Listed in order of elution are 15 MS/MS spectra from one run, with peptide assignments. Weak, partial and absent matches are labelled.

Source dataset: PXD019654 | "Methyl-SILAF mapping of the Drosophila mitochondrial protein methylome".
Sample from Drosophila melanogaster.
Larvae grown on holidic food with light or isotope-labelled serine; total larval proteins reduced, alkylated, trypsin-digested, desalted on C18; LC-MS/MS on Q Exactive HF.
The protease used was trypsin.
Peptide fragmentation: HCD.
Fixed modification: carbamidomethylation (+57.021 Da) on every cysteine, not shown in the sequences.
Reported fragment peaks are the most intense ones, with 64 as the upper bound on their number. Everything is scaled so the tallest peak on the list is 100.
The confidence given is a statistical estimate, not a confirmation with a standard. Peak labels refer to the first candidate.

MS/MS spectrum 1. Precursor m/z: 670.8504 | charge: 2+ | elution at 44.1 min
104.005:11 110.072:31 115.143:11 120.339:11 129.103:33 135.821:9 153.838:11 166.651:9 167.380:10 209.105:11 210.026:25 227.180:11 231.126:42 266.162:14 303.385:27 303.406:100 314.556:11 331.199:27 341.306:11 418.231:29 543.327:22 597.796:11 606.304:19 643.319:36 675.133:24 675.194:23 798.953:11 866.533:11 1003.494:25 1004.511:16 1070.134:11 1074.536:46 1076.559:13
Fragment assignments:
- 331.20: y3
- 418.23: y4
- 1003.49: y9
- 1074.54: y10
- 606.30: y11++
- 266.16: b2
- 129.10: y1-H2O
- 110.07: imm. H
Likeliest peptide: KHAEEIVDSPSK at M+1, highly likely, 90%

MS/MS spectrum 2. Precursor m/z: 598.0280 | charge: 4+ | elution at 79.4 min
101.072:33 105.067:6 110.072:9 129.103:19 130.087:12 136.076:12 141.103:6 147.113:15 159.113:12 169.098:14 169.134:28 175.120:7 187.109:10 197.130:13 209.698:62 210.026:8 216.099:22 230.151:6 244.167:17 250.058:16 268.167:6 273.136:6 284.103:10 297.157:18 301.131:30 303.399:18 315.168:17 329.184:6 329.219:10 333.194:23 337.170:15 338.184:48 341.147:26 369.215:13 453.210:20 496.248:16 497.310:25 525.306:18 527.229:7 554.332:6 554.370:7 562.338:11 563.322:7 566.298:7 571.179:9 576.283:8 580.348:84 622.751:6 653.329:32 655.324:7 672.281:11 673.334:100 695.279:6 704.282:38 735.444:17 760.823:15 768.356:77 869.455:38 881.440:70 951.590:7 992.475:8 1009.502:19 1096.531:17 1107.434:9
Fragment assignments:
- 147.11: y1
- 333.19: y2
- 576.28: y5
- 673.33: y6
- 337.17: y6++
- 869.46: y8
- 301.13: b2
- 704.28: b13++
- 760.82: b14++
- 129.10: y1-H2O
- 130.09: y1-NH3
- 216.10: y3-NH3++
- 655.32: y6-H2O
- 695.28: b13-H2O++
- 273.14: a2
- 268.17: int VPA
- 341.15: int PAGD
- 527.23: int PAGDW
- 110.07: imm. H
- 136.08: imm. Y
Likeliest peptide: YHGGHGPHSTM[Oxidation]NDLPVPAGDWK, highly likely, 90%

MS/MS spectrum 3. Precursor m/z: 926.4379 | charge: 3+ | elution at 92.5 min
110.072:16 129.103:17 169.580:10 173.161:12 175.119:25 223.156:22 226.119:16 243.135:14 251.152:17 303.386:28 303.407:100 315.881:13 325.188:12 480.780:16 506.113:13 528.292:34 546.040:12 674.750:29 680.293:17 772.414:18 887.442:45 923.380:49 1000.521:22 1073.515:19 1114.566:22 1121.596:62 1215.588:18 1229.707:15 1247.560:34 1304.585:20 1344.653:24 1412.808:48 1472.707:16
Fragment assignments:
- 680.29: y5
- 923.38: y7
- 1247.56: y10
- 1304.59: y11
- 528.29: b5
- 772.41: b7
- 887.44: b8
- 1000.52: b9
- 1114.57: b10
- 1344.65: b12
- 1472.71: b13
- 129.10: y1-H2O
- 325.19: int PQV
Likeliest peptide: RTVGNPFDLNTEQGPQVNEEQM[Oxidation]EK at M+1, highly likely, 90%

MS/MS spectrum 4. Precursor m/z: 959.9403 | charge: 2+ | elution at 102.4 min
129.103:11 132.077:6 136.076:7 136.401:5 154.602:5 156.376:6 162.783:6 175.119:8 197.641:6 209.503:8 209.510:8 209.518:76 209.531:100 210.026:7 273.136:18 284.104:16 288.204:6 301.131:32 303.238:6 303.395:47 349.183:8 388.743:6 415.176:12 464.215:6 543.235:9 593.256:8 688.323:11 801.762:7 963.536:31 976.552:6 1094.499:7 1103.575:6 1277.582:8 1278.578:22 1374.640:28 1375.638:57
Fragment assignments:
- 175.12: y1
- 349.18: y3
- 464.22: y4
- 593.26: y5
- 1277.58: y11
- 1374.64: y12
- 301.13: b2
- 415.18: b3
- 543.24: b4
- 688.32: y6-H2O
- 284.10: b2-NH3
- 273.14: a2
- 1278.58: y11 isotope
- 1375.64: y12 isotope
Likeliest peptide: NWNQPPSSWNIEDSSR at M+2, highly likely, 90%; alternatively NWNQPPSSWN[Deamidated]IEDSSR at M+1, less likely, 5%
The extra dalton could be deamidation or an isotope peak.

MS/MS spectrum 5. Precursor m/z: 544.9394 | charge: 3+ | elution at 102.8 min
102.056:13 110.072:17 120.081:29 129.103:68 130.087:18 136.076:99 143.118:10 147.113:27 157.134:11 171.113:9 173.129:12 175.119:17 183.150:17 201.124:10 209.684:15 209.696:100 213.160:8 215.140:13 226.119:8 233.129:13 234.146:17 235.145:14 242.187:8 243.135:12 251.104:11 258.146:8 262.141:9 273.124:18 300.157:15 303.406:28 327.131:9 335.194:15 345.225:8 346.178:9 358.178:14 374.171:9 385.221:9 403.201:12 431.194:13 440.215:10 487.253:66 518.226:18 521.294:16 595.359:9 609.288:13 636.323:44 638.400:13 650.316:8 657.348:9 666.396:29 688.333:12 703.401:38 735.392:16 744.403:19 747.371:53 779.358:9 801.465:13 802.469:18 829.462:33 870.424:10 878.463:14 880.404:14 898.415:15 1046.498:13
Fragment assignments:
- 147.11: y1
- 234.15: y2
- 335.19: y3
- 521.29: y5
- 636.32: y6
- 735.39: y7
- 688.33: y13++
- 258.15: b3
- 609.29: b6
- 898.42: b9
- 129.10: y1-H2O
- 130.09: y1-NH3
- 779.36: b8-H2O
- 880.40: b9-H2O
- 870.42: a9
Likeliest peptide: SGIETVTSTVDSVTSK + a sodium ion in place of a proton (+21.982 Da) (site open), highly likely, 90%

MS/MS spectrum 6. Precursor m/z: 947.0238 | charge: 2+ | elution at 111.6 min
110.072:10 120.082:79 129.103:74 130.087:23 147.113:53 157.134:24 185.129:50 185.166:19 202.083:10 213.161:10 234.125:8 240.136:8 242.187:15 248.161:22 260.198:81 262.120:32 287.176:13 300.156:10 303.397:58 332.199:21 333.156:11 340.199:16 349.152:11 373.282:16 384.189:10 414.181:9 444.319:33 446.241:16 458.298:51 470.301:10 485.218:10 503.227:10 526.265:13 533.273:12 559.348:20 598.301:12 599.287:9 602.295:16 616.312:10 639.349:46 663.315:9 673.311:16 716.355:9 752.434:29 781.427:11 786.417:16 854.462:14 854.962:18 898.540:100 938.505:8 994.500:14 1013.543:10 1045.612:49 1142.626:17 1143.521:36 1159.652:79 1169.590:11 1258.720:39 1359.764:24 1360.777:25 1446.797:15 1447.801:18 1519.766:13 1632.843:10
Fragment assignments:
- 147.11: y1
- 260.20: y2
- 373.28: y3
- 444.32: y4
- 559.35: y5
- 898.54: y8
- 1045.61: y9
- 1159.65: y10
- 1258.72: y11
- 1359.76: y12
- 1446.80: y13
- 854.46: y15++
- 185.13: b2
- 332.20: b3
- 446.24: b4
- 533.27: b5
- 994.50: b9
- 1519.77: b14
- 1632.84: b15
- 129.10: y1-H2O
- 130.09: y1-NH3
- 242.19: y2-H2O
- 1142.63: y10-NH3
- 616.31: b6-H2O
- 157.13: a2
- 202.08: int NS
- 234.13: int FN-CO
- 262.12: int FN
- 300.16: int DAI
- 333.16: int AFN
- 340.20: int PNK
- 349.15: int FNS
- 526.27: int PNKDA
- 639.35: int PNKDAI
- 120.08: imm. F
- 854.96: y15++ isotope
- 1360.78: y12 isotope
- 1447.80: y13 isotope
Likeliest peptide: LAFNSTVNFPNKDAILK at M+1, almost certain, 99%

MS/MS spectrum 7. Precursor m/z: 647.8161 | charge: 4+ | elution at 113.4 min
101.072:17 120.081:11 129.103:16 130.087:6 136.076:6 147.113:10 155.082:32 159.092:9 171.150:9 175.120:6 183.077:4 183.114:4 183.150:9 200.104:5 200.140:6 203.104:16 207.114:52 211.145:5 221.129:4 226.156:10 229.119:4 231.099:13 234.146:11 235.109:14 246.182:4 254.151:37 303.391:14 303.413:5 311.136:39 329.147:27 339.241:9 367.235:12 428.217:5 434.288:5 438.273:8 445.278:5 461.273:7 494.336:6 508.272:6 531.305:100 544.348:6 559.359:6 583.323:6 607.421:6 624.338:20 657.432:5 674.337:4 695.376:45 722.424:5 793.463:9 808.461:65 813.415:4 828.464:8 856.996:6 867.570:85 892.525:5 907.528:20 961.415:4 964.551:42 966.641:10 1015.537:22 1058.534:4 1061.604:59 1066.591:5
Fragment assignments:
- 147.11: y1
- 246.18: y2
- 1058.53: y9
- 813.42: y14++
- 231.10: b2
- 961.42: b9
- 129.10: y1-H2O
- 130.09: y1-NH3
- 203.10: a2
- 159.09: imm. W
Likeliest peptide: TEVDKDSGEPLDELSHESSVWVK at M+2, about even, 60%; alternatively something unlisted, about even, 40%

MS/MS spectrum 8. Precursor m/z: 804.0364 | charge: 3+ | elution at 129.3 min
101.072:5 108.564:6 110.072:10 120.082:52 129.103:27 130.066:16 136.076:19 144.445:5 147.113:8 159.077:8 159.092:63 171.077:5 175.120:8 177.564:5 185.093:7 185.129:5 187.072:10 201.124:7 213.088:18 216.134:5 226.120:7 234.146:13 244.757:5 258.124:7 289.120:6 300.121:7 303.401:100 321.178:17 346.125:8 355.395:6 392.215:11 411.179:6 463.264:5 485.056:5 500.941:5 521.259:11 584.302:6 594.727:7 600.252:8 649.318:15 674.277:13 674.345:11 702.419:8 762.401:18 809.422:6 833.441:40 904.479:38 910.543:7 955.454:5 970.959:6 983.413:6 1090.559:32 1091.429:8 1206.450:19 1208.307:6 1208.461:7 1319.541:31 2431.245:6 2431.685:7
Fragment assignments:
- 147.11: y1
- 234.15: y2
- 321.18: y3
- 392.22: y4
- 521.26: y5
- 649.32: y6
- 762.40: y7
- 833.44: y8
- 904.48: y9
- 1090.56: y10
- 600.25: b5
- 1091.43: b9
- 1206.45: b10
- 1319.54: b11
- 129.10: y1-H2O
- 216.13: y2-H2O
- 411.18: b3-H2O
- 594.73: b10-H2O++
- 159.08: int AS
- 185.13: int AL
- 258.12: int WA
- 346.13: int TED
- 101.07: imm. Q
- 110.07: imm. H
- 136.08: imm. Y
- 159.09: imm. W
Likeliest peptide: HQYGNTCTEDLWAALQEASSK at M+1, almost certain, 99%

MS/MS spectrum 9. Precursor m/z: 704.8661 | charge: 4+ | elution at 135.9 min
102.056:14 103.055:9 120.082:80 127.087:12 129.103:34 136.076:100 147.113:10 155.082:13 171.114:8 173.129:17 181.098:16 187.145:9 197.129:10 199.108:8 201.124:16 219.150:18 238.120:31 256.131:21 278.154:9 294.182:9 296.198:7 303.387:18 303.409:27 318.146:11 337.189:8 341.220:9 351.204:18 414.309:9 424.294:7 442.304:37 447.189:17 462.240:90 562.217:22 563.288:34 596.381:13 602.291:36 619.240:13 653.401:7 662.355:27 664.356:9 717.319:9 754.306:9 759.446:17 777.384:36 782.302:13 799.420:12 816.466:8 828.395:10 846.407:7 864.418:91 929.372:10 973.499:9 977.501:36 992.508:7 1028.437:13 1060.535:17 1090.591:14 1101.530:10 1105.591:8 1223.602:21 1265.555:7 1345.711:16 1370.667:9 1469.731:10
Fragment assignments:
- 147.11: y1
- 278.15: y2
- 462.24: y4
- 563.29: y5
- 662.36: y6
- 777.38: y7
- 864.42: y8
- 977.50: y9
- 1090.59: y10
- 1345.71: y13
- 442.30: b4
- 596.38: b6
- 759.45: b7
- 1060.54: b10
- 1223.60: b11
- 1370.67: b12
- 1469.73: b13
- 129.10: y1-H2O
- 846.41: y8-H2O
- 664.36: y13-H2O++
- 1101.53: y20-NH3++
- 424.29: b4-H2O
- 414.31: a4
- 127.09: int PG-CO
- 155.08: int PG
- 171.11: int PT-CO
- 173.13: int TV-CO
- 181.10: int PT-H2O
- 197.13: int VP
- 199.11: int PT
- 201.12: int TV
- 238.12: int GPT-H2O
- 256.13: int GPT
- 318.15: int PGY
- 447.19: int PGYE
- 562.22: int PGYED
- 619.24: int PGYEDG
- 102.06: imm. E
- 120.08: imm. F
- 136.08: imm. Y
Likeliest peptide: KITVPGYEDGYFVGPTILSDVTPSMK at M+2, almost certain, 99%

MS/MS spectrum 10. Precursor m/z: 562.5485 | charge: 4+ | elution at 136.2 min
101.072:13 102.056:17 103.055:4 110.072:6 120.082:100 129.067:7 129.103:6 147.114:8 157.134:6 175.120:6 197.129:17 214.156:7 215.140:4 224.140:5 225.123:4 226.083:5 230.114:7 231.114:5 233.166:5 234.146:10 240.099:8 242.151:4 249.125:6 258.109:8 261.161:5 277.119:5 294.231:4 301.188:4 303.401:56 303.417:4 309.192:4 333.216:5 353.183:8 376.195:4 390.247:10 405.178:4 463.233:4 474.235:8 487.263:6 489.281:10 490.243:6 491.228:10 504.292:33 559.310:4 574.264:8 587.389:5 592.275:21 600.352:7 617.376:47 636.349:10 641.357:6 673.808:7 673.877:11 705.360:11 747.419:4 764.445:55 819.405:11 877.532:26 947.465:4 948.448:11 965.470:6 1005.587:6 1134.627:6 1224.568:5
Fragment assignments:
- 147.11: y1
- 390.25: y3
- 504.29: y4
- 617.38: y5
- 309.19: y5++
- 764.45: y6
- 877.53: y7
- 1005.59: y8
- 1134.63: y9
- 641.36: y10++
- 242.15: b2
- 965.47: b8
- 129.10: y1-H2O
- 487.26: y4-NH3
- 600.35: y5-NH3
- 747.42: y6-NH3
- 559.31: y9-NH3++
- 224.14: b2-H2O
- 225.12: b2-NH3
- 353.18: b3-H2O
- 490.24: b4-H2O
- 491.23: b4-NH3
- 592.28: b5-NH3
- 705.36: b6-NH3
- 819.41: b7-NH3
- 947.47: b8-H2O
- 948.45: b8-NH3
- 474.24: b8-H2O++
- 1224.57: b10-NH3
- 101.07: a1
- 214.16: a2
- 197.13: int TL-H2O
- 215.14: int TL
- 230.11: int EQ-CO
- 233.17: int LF-CO
- 240.10: int EQ-H2O
- 249.13: int EF-CO
- 258.11: int EQ
- 261.16: int LF
- 277.12: int EF
- 405.18: int FEQ
- 102.06: imm. E
- 110.07: imm. H
- 120.08: imm. F
Likeliest peptide: QLEHTLNEFEQLFLNSRK at M+1, almost certain, 99%

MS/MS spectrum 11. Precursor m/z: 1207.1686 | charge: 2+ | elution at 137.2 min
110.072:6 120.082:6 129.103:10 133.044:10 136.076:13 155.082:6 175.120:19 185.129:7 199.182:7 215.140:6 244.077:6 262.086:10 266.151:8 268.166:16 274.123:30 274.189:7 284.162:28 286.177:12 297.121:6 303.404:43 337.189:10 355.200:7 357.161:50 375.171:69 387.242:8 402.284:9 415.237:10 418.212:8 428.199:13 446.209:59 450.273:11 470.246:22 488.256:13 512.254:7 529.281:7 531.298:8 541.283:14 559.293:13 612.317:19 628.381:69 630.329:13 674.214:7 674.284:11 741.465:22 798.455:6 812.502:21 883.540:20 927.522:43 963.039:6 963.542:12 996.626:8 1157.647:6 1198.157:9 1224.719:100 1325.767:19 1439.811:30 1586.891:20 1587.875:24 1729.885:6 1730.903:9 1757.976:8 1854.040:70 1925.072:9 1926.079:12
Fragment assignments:
- 175.12: y1
- 274.19: y2
- 402.28: y3
- 628.38: y5
- 741.47: y6
- 812.50: y7
- 883.54: y8
- 996.63: y9
- 1224.72: y11
- 1325.77: y12
- 1439.81: y13
- 1586.89: y14
- 1854.04: y17
- 927.52: y17++
- 1925.07: y18
- 963.04: y18++
- 274.12: b2
- 375.17: b3
- 488.26: b4
- 559.29: b5
- 357.16: b3-H2O
- 470.25: b4-H2O
- 541.28: b5-H2O
- 531.30: a5
- 1198.16: p-NH3++
- 155.08: int PG
- 185.13: int IA
- 215.14: int TI
- 244.08: int CT-H2O
- 262.09: int CT
- 268.17: int PGL
- 286.18: int TIA
- 337.19: int PEK-H2O
- 355.20: int PEK
- 415.24: int PGLF
- 446.21: int CTIA
- 529.28: int PGLFN
- 630.33: int PGLFNT
- 120.08: imm. F
- 133.04: imm. C(cam)
- 963.54: y18++ isotope
- 1926.08: y18 isotope
Likeliest peptide: ICTIAPGLFNTPMLAALPEKVR at M+1, almost certain, 99%

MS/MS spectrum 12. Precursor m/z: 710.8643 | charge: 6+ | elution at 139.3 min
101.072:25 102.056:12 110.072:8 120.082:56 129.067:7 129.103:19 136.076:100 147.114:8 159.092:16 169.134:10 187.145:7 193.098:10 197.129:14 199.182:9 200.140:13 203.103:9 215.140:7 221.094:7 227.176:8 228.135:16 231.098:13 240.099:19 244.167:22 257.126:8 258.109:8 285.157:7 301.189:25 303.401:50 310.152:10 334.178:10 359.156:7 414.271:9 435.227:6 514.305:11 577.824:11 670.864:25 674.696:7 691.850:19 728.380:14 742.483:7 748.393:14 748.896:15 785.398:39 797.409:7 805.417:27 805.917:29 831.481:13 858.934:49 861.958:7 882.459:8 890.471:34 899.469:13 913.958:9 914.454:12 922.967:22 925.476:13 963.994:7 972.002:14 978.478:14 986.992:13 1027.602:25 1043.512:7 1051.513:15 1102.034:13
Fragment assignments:
- 147.11: y1
- 244.17: y2
- 301.19: y3
- 414.27: y4
- 899.47: y8
- 577.82: y10++
- 670.86: y11++
- 728.38: y12++
- 785.40: y13++
- 858.93: y14++
- 922.97: y15++
- 986.99: y16++
- 1051.51: y17++
- 1102.03: y18++
- 310.15: b3
- 925.48: b9
- 691.85: b13++
- 748.39: b14++
- 805.42: b15++
- 861.96: b16++
- 890.47: b17++
- 972.00: b18++
- 129.10: y1-H2O
- 913.96: y15-H2O++
- 914.45: y15-NH3++
- 978.48: y16-NH3++
- 187.15: int TL-CO
- 193.10: int GY-CO
- 197.13: int TL-H2O
- 200.14: int IN-CO
- 203.10: int TT
- 215.14: int TL
- 221.09: int GY
- 228.14: int IN
- 231.10: int TE
- 240.10: int EQ-H2O
- 257.13: int QQ
- 258.11: int EQ
- 285.16: int NLG
- 334.18: int LGY
- 359.16: int TEQ
- 435.23: int GYLT
- 101.07: imm. Q
- 102.06: imm. E
- 110.07: imm. H
- 120.08: imm. F
- 136.08: imm. Y
- 159.09: imm. W
- 748.90: b14++ isotope
- 805.92: b15++ isotope
Likeliest peptide: TAHKN[Deamidated]GTTLKEEAINLGYLTEQQFNDWVRPEQMLGPK at M+2, highly likely, 90%

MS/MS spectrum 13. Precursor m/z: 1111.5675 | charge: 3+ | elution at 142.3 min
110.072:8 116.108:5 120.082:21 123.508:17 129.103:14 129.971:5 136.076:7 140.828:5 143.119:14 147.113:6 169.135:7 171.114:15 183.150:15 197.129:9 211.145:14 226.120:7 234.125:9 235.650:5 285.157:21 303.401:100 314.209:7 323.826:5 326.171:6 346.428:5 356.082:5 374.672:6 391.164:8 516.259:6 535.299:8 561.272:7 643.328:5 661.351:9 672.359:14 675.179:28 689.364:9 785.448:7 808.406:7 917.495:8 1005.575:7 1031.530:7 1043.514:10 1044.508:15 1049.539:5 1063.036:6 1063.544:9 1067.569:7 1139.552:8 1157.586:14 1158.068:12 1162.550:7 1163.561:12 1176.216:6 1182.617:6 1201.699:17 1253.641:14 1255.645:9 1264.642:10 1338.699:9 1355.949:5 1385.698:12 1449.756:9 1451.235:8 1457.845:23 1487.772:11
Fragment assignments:
- 535.30: y5
- 672.36: y6
- 785.45: y7
- 516.26: y9++
- 1162.55: y10
- 1063.04: y18++
- 171.11: b2
- 285.16: b3
- 561.27: b5
- 1255.65: y22-NH3++
- 143.12: a2
- 391.16: int NFE
- 110.07: imm. H
- 120.08: imm. F
- 1063.54: y18++ isotope
- 1163.56: y10 isotope
Likeliest peptide: AVNFELETLGMRPEQEPILMDMIHAAAFR at M+3, more likely than not, 70%; alternatively AVNFELETLGMRPEQ[Deamidated]EPILMDMIHAAAFR at M+2, less likely, 15%
The extra dalton could be deamidation or an isotope peak.

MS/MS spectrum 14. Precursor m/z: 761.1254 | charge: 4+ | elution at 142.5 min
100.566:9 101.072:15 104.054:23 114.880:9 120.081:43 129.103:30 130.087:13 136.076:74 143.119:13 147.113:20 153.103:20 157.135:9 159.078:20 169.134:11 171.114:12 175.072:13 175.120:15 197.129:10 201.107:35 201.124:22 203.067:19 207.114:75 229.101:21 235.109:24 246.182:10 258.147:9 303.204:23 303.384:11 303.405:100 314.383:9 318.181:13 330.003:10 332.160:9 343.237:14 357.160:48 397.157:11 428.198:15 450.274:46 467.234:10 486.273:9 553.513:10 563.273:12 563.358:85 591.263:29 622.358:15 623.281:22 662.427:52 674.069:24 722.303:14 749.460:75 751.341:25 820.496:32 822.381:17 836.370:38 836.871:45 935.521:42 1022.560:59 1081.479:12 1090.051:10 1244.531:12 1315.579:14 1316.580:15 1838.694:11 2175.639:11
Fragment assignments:
- 147.11: y1
- 246.18: y2
- 303.20: y3
- 450.27: y4
- 563.36: y5
- 662.43: y6
- 749.46: y7
- 820.50: y8
- 935.52: y9
- 1022.56: y10
- 235.11: b2
- 332.16: b3
- 591.26: b5
- 129.10: y1-H2O
- 130.09: y1-NH3
- 822.38: b15-H2O++
- 207.11: a2
- 159.08: int AS
- 175.07: int SD-CO
- 201.11: int PM-CO
- 201.12: int IS
- 203.07: int SD
- 229.10: int PM
- 258.15: int ASV
- 318.18: int IFG
- 357.16: int PMQ
- 428.20: int PMQA
- 722.30: int PMQAYM
- 101.07: imm. Q
- 104.05: imm. M
- 120.08: imm. F
- 136.08: imm. Y
Likeliest peptide: AYPMQAYMQAGAHIQEDISDASVIFGVK at M+1, highly likely, 90%

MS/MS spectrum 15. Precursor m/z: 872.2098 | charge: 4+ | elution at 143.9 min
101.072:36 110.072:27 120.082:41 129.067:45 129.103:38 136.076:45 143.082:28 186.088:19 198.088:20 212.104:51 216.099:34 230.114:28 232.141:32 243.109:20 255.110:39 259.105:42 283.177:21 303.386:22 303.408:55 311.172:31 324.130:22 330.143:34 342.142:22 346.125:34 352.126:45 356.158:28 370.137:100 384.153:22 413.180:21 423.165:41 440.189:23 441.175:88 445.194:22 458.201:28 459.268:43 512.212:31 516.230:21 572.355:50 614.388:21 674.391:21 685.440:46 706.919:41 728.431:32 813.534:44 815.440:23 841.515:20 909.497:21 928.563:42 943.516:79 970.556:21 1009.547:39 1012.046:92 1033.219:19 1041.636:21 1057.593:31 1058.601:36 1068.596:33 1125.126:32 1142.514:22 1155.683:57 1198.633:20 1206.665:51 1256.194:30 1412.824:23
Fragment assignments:
- 232.14: y2
- 459.27: y4
- 572.36: y5
- 685.44: y6
- 813.53: y7
- 928.56: y8
- 1041.64: y9
- 1155.68: y10
- 1412.82: y13
- 706.92: y13++
- 943.52: y18++
- 1012.05: y19++
- 1068.60: y20++
- 1125.13: y21++
- 1206.67: y22++
- 1256.19: y23++
- 1009.55: y28+++
- 1033.22: y29+++
- 129.07: b2
- 216.10: b3
- 458.20: b6
- 198.09: b3-H2O
- 255.11: b4-H2O
- 370.14: b5-NH3
- 440.19: b6-H2O
- 441.18: b6-NH3
- 512.21: b7-NH3
- 101.07: a2
- 143.08: int AA
- 186.09: int NA
- 243.11: int GNA
- 259.11: int SGN
- 330.14: int ASGN
- 346.13: int TED
- 445.19: int TEDV
- 110.07: imm. H
- 136.08: imm. Y
Likeliest peptide: GASGNAATEDVVYLLHGMGLDTGVNLDKLIQVGR at M+2, almost certain, 99%